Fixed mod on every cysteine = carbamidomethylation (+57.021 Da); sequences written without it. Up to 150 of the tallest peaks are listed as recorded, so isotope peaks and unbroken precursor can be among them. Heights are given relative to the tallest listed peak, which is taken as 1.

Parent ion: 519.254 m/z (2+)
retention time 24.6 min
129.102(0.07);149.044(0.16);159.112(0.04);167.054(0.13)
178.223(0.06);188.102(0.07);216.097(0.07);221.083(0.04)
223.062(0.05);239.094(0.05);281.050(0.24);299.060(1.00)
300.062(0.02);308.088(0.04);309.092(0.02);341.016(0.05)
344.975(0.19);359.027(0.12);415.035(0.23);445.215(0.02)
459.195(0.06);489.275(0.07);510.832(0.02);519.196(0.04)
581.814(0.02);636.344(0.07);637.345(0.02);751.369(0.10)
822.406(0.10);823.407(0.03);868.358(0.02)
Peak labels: y8 (822.406), y7 (751.369), y6 (636.344), b2 (216.097), a2 (188.102), y5 (489.275), y8 13C (823.407), y6 13C (637.345)
Proposed peptide: NTADFGGSLR [highly likely, 90%]
Modifications: none
Calculated monoisotopic mass: 1036.4938 Da
Matched intensity: 17%
Cleavages seen: 4 of 9
Organism: Mycolicibacterium smegmatis
Precursor neutral mass: 1036.493 Da
Order not fixed by the main ion series: N1-T2, G6-R10

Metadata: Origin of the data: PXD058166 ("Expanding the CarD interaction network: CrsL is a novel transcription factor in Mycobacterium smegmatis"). The sample is from Mycolicibacterium smegmatis. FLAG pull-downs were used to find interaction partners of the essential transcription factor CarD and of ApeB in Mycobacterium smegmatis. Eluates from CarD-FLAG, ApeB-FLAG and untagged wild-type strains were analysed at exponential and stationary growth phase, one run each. Conditions of this sample: material: cells; genotype: CarD-FLAG; treatment: anhydrotetracycline induction; dose: 1 ng/mL anhydrotetracycline; time: stationary phase (24 h); medium: Middlebrook 7H9 with 0.2% glycerol and 0.05% Tween 80; extract: anti-FLAG immunoprecipitation eluate. The protein sample was treated with trypsin for digestion. How were the spectra acquired? On Orbitrap Fusion Lumos, using HCD.